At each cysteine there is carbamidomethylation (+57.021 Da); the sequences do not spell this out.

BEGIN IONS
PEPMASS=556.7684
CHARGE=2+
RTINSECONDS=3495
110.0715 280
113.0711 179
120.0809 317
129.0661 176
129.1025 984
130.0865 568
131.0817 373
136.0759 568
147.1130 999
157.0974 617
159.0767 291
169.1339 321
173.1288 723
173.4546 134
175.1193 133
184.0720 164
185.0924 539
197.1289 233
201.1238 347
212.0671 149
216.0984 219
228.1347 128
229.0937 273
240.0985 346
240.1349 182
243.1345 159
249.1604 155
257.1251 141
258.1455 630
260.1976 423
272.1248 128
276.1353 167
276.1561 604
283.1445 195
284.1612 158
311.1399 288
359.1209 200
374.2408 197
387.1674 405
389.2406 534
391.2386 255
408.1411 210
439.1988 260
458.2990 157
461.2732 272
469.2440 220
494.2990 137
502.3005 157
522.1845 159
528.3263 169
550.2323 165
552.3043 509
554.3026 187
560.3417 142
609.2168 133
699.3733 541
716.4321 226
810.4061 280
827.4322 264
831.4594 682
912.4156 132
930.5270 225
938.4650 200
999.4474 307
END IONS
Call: ISNDEYMIK (toss-up) or LSNDEYMLK (toss-up) or LSNDEYMIK (long shot)
These differ only by I and L, which have the same mass.
Precursor neutral mass: 1111.522 Da
Interpreted peaks, assuming the first: 129.1025: y1-18 | 130.0865: y1-17 | 136.0759: Y immonium | 147.1130: y1 | 173.1288: a2 | 201.1238: b2 | 260.1976: y2 | 359.1209: int. NDE | 391.2386: y3 | 408.1411: int. DEY | 522.1845: int. NDEY | 554.3026: y4 | 912.4156: y7 | 999.4474: y8
Apparently also in the isolation window: ASQQFYIEK (2+), giving 159.0767: b2 | 276.1561: y2 | 389.2406: y3 | 552.3043: y4 | 699.3733: y5 | 827.4322: y6

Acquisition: Sample source (organism): Fusobacterium nucleatum subsp. nucleatum ATCC 23726. Proteolysis: trypsin. Acquisition: HCD on Orbitrap Fusion.